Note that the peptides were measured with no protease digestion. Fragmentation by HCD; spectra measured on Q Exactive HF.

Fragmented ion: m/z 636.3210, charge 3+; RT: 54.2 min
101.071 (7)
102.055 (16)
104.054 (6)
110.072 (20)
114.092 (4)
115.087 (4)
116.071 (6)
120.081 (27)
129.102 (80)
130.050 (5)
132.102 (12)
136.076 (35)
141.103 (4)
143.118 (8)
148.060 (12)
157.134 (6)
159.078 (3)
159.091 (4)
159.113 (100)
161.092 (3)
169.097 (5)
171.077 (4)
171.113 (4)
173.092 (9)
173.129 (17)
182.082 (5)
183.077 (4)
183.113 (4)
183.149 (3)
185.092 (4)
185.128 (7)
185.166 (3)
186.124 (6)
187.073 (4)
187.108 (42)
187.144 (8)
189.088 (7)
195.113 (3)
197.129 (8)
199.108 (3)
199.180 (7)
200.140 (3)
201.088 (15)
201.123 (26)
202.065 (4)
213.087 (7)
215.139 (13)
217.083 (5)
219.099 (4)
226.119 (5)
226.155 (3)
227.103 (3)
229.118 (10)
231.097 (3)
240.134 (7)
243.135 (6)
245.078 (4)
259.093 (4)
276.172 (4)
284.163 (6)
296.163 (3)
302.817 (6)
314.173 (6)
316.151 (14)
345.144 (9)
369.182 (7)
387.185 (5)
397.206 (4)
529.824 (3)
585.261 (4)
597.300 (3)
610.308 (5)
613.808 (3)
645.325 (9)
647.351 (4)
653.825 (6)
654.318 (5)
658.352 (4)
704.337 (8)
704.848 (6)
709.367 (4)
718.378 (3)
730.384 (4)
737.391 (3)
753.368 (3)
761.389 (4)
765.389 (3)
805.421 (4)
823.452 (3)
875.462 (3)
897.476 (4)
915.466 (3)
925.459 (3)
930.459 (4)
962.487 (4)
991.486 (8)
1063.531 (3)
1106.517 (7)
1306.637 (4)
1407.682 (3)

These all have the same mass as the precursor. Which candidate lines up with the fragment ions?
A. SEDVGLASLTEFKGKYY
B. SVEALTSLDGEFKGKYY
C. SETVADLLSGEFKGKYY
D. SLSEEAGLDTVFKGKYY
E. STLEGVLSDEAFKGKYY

Answer: B (SVEALTSLDGEFKGKYY). b and y ions that find a matching peak: 6 for A, 14 for B, 6 for C, 5 for D and 5 for E.

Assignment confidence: high
Fragment assignments: 159.113 is a2; 187.108 is b2; 136.076 is Y immonium; 120.081 is F immonium; 102.055 is E immonium; 316.151 is b3; 345.144 is y2; 704.337 is y12^2; 991.486 is y8; 1106.517 is y9; 369.182 is b4-H2O; 653.825 is y11^2; 314.173 is int(EAL); 387.185 is b4; 610.308 is y10^2; 169.097 is b2-H2O; 182.082 is y1; 1306.637 is y11; 805.421 is y6; 658.352 is y5; 1407.682 is y12; 296.163 is int(EAL-H2O)